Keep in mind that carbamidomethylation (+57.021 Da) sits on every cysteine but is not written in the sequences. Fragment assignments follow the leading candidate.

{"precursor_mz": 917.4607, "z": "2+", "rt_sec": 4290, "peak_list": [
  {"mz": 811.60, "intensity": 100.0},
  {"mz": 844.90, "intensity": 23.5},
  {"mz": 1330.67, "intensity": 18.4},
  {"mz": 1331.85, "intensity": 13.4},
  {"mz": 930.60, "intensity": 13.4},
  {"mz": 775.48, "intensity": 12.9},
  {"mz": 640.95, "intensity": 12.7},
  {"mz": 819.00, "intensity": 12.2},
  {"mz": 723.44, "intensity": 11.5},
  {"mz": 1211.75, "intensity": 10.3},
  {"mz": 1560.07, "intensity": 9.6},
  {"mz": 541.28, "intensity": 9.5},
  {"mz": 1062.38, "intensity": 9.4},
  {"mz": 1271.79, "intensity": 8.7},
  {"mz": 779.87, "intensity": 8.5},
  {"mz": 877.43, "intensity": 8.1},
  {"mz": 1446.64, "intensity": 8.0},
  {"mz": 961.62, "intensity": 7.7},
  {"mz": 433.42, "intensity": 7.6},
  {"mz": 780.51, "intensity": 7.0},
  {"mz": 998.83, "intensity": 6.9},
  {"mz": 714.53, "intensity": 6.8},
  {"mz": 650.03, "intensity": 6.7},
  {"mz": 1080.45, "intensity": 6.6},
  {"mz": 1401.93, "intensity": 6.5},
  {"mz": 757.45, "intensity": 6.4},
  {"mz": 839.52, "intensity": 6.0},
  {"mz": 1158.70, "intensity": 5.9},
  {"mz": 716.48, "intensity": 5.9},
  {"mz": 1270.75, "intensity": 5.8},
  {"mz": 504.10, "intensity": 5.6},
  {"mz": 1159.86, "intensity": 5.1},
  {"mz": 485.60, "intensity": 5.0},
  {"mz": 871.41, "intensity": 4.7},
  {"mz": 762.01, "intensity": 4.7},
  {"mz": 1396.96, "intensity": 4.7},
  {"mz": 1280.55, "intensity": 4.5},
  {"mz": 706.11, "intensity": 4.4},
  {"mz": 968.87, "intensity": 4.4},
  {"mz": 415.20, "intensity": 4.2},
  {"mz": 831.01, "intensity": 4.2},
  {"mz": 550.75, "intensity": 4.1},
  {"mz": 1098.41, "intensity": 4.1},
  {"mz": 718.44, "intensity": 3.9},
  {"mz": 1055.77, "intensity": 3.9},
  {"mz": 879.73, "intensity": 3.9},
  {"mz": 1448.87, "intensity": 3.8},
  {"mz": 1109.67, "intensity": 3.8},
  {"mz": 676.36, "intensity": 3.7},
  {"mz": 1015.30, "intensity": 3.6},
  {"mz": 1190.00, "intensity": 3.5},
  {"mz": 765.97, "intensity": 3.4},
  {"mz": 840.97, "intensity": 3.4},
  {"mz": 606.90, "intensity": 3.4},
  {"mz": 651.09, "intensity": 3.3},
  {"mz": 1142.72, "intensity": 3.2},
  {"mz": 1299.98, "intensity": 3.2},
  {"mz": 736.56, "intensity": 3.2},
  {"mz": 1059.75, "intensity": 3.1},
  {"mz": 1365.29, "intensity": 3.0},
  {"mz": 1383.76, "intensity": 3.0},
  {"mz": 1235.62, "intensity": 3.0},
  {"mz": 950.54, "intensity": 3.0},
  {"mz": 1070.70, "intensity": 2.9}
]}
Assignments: {"844.90": "b16++", "1330.67": "y12", "1331.85": "y12 isotope", "930.60": "y8", "775.48": "b8", "640.95": "b13-H2O++", "723.44": "b14++", "1211.75": "b12", "961.62": "b10", "433.42": "b4", "1401.93": "y13", "757.45": "b8-H2O", "1158.70": "y10", "1270.75": "a13", "1159.86": "y10 isotope", "676.36": "b7", "736.56": "y6", "1059.75": "y9", "1383.76": "y13-H2O", "1070.70": "a11"}
Best hit: (+27.99)-LGPHAGDVEGHLSFLEK
P(correct): 0.85
Mods: formylation on the N-terminus
Chemical formula: C82H124N22O26
Calculated mass: 1832.9057 Da
Error: +0.6 ppm
Explained intensity: 35%
Bonds covered: 10 of 16
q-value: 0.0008
Protein's organism: Homo sapiens
Observed mass: 1832.907 Da
Order taken from the database: L1-H4, G6-D7, S13-F14, L15-E16

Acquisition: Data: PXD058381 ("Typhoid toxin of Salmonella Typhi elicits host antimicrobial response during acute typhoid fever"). Material from Homo sapiens was analysed. The digestion used trypsin. Data were collected with CID fragmentation on LTQ Orbitrap Elite. Fragment masses are of low resolution, good to about 0.5 m/z.